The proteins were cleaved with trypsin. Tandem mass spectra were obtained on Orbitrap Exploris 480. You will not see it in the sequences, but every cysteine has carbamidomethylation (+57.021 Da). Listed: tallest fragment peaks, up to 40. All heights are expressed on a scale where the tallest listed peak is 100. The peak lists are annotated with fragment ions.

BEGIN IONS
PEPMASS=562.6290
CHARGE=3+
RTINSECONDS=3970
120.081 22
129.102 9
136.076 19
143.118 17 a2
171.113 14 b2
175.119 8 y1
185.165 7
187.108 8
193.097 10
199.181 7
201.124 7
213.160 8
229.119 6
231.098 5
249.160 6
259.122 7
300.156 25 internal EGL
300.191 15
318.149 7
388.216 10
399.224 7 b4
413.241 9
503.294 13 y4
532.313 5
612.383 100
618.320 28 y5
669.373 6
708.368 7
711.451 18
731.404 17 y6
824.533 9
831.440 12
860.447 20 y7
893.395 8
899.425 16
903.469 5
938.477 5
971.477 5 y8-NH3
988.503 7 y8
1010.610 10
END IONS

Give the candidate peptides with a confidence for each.
  AVVEEGLQEIDNLTR (0.99)